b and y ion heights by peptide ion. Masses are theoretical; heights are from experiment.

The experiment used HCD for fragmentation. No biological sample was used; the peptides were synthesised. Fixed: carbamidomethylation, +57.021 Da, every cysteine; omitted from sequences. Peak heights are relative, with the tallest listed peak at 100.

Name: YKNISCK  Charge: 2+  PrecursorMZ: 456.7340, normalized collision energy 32
147.113 ... 46 (y1)
292.166 ... 20 (b2)
307.143 ... 25 (y2)
375.202 ... 24 (y6^2)
394.175 ... 52 (y3)
406.208 ... 13 (b3)
507.260 ... 19 (y4)
621.302 ... 100 (y5)
749.397 ... 16 (y6)

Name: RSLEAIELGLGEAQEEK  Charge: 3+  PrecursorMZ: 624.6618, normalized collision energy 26
147.113 ... 4 (y1)
276.155 ... 4 (y2)
335.698 ... 6 (b6^2)
400.219 ... 18 (b7^2)
405.198 ... 5 (y3)
452.225 ... 9 (y8^2)
456.761 ... 8 (b8^2)
480.735 ... 3 (y9^2)
485.272 ... 23 (b9^2)
486.267 ... 4 (b4)
533.257 ... 7 (y4)
537.277 ... 7 (y10^2)
541.814 ... 4 (b10^2)
557.304 ... 21 (b5)
570.325 ... 2 (b11^2)
604.294 ... 16 (y5)
670.388 ... 27 (b6)
693.859 ... 12 (y13^2)
733.336 ... 16 (y6)
790.358 ... 100 (y7)
799.431 ... 75 (b7)
903.442 ... 17 (y8)
912.515 ... 14 (b8)
960.463 ... 52 (y9)
969.536 ... 67 (b9)
1073.547 ... 8 (y10)
1082.620 ... 4 (b10)
1139.642 ... 2 (b11)
1202.590 ... 3 (y11)

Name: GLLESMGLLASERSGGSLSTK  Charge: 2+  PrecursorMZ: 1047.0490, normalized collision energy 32
147.113 ... 26 (y1)
171.113 ... 30 (b2)
248.160 ... 33 (y2)
284.197 ... 48 (b3)
335.193 ... 43 (y3)
413.239 ... 13 (b4)
448.277 ... 10 (y4)
631.312 ... 11 (b6)
649.352 ... 11 (y7)
688.333 ... 21 (b7)
731.897 ... 22 (y15^2)
736.384 ... 17 (y8)
797.417 ... 20 (y16^2)
801.417 ... 19 (b8)
840.933 ... 45 (y17^2)
879.956 ... 7 (b18^2)
892.485 ... 19 (y9)
905.454 ... 29 (y18^2)
914.502 ... 10 (b9)
961.996 ... 28 (y19^2)
985.539 ... 7 (b10)
1018.538 ... 8 (y20^2)
1021.527 ... 12 (y10)
1108.559 ... 64 (y11)
1179.596 ... 100 (y12)
1292.680 ... 88 (y13)
1405.765 ... 23 (y14)
1444.746 ... 10 (b14)
1462.786 ... 89 (y15)
1593.827 ... 22 (y16)
1680.859 ... 45 (y17)
1758.906 ... 11 (b18)
1809.901 ... 13 (y18)

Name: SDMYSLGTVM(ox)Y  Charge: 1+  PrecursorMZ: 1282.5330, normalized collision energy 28
329.117 ... 100 (y2)
334.107 ... 22 (b3)
428.185 ... 26 (y3)
584.202 ... 80 (b5)
586.254 ... 42 (y5)
697.286 ... 88 (b6)
699.338 ... 59 (y6)
754.308 ... 24 (b7)
786.370 ... 14 (y7)
855.355 ... 45 (b8)
954.424 ... 34 (b9)
1101.459 ... 34 (b10)

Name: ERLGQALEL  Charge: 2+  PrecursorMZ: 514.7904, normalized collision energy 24
132.102 ... 28 (y1)
261.145 ... 21 (y2)
286.151 ... 4 (b2)
328.180 ... 13 (b6^2)
374.229 ... 4 (y3)
384.722 ... 19 (b7^2)
399.235 ... 2 (b3)
445.266 ... 2 (y4)
449.243 ... 25 (b8^2)
456.257 ... 1 (b4)
584.315 ... 14 (b5)
655.352 ... 55 (b6)
743.430 ... 2 (y7)
768.436 ... 100 (b7)
897.479 ... 58 (b8)

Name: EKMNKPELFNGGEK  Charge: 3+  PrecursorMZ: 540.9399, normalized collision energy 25
147.113 ... 9 (y1)
390.198 ... 6 (y4)
495.748 ... 24 (y9^2)
504.241 ... 15 (y5)
559.796 ... 15 (y10^2)
616.817 ... 21 (y11^2)
651.310 ... 21 (y6)
682.337 ... 100 (y12^2)
737.853 ... 6 (b13^2)
746.385 ... 3 (y13^2)
764.394 ... 12 (y7)
893.436 ... 3 (y8)
990.489 ... 21 (y9)

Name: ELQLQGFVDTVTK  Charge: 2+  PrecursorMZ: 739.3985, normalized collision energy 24
147.113 ... 4 (y1)
243.134 ... 8 (b2)
248.160 ... 14 (y2)
347.229 ... 5 (y3)
371.193 ... 51 (b3)
448.277 ... 9 (y4)
484.277 ... 17 (b4)
497.764 ... 4 (y9^2)
554.306 ... 5 (y10^2)
563.304 ... 19 (y5)
612.335 ... 12 (b5)
618.335 ... 23 (y11^2)
662.372 ... 20 (y6)
669.357 ... 3 (b6)
674.877 ... 3 (y12^2)
809.440 ... 13 (y7)
816.425 ... 3 (b7)
866.462 ... 100 (y8)
915.493 ... 2 (b8)
994.520 ... 46 (y9)
1107.604 ... 40 (y10)
1235.663 ... 7 (y11)

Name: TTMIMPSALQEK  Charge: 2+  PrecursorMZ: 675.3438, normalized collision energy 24
147.113 ... 3 (y1)
203.103 ... 2 (b2)
334.143 ... 3 (b3)
447.227 ... 4 (b4)
578.268 ... 1 (b5)
675.367 ... 100 (y6)
772.420 ... 12 (y7)
903.460 ... 8 (y8)
1016.544 ... 3 (y9)
1147.585 ... 2 (y10)

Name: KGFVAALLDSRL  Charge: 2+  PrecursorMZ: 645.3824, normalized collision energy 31
186.124 ... 6 (b2)
333.192 ... 12 (b3)
375.235 ... 100 (y3)
432.261 ... 29 (b4)
490.262 ... 12 (y4)
503.298 ... 18 (b5)
574.335 ... 12 (b6)
579.835 ... 12 (b11^2)
603.346 ... 18 (y5)
687.419 ... 18 (b7)
716.430 ... 24 (y6)
787.467 ... 41 (y7)
800.503 ... 6 (b8)
858.504 ... 65 (y8)
915.530 ... 41 (b9)
957.573 ... 24 (y9)
1104.641 ... 12 (y10)
1161.663 ... 41 (y11)

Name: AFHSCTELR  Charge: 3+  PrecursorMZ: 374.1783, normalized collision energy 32
175.119 ... 44 (y1)
219.113 ... 2 (b2)
288.203 ... 100 (y2)
356.172 ... 20 (b3)
417.246 ... 43 (y3)
443.204 ... 18 (b4)
451.711 ... 19 (y7^2)
518.293 ... 24 (y4)
525.245 ... 2 (y8^2)
603.234 ... 2 (b5)
678.324 ... 12 (y5)
704.282 ... 1 (b6)
765.356 ... 53 (y6)

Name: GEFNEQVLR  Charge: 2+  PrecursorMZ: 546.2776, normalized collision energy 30
175.119 ... 32 (y1)
187.071 ... 42 (b2)
288.203 ... 32 (y2)
334.140 ... 4 (b3)
387.271 ... 30 (y3)
453.246 ... 15 (y7^2)
515.330 ... 42 (y4)
577.225 ... 5 (b5)
644.373 ... 62 (y5)
758.416 ... 100 (y6)
905.484 ... 66 (y7)

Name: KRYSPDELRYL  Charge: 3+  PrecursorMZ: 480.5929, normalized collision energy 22
132.102 ... 12 (y1)
268.153 ... 4 (b4^2)
282.679 ... 6 (y4^2)
285.203 ... 3 (b2)
295.165 ... 9 (y2)
316.679 ... 20 (b5^2)
347.200 ... 5 (y5^2)
374.193 ... 100 (b6^2)
438.714 ... 51 (b7^2)
451.266 ... 31 (y3)
453.240 ... 52 (y7^2)
495.256 ... 17 (b8^2)
496.756 ... 5 (y8^2)
535.299 ... 20 (b4)
564.350 ... 70 (y4)
573.307 ... 13 (b9^2)
578.288 ... 3 (y9^2)
654.838 ... 19 (b10^2)
656.338 ... 12 (y10^2)
693.393 ... 71 (y5)
747.378 ... 8 (b6)
808.420 ... 29 (y6)
876.421 ... 3 (b7)
905.473 ... 7 (y7)

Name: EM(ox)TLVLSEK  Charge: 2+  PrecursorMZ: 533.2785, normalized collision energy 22
147.113 ... 6 (y1)
276.155 ... 7 (y2)
277.085 ... 13 (b2)
363.187 ... 52 (y3)
378.133 ... 3 (b3)
395.239 ... 3 (y7^2)
468.757 ... 4 (y8^2)
476.271 ... 100 (y4)
491.217 ... 1 (b4)
575.340 ... 70 (y5)
590.285 ... 1 (b5)
688.424 ... 13 (y6)
789.472 ... 30 (y7)

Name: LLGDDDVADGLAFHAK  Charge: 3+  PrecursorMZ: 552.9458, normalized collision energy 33
147.113 ... 12 (y1)
218.150 ... 25 (y2)
227.175 ... 53 (b2)
284.197 ... 4 (b3)
287.161 ... 5 (y5^2)
343.703 ... 4 (y6^2)
355.209 ... 56 (y3)
372.214 ... 9 (y7^2)
399.224 ... 5 (b4)
429.727 ... 7 (y8^2)
465.246 ... 7 (y9^2)
502.277 ... 41 (y4)
514.251 ... 4 (b5)
514.780 ... 6 (y10^2)
572.293 ... 5 (y11^2)
573.314 ... 74 (y5)
629.278 ... 22 (b6)
629.807 ... 9 (y12^2)
686.398 ... 11 (y6)
687.320 ... 4 (y13^2)
715.831 ... 35 (y14^2)
728.346 ... 9 (b7)
743.420 ... 58 (y7)
772.373 ... 16 (y15^2)
799.383 ... 2 (b8)
858.447 ... 63 (y8)
929.484 ... 100 (y9)
971.432 ... 3 (b10)
1028.552 ... 13 (y10)
1143.579 ... 5 (y11)
1258.606 ... 2 (y12)
1430.655 ... 1 (y14)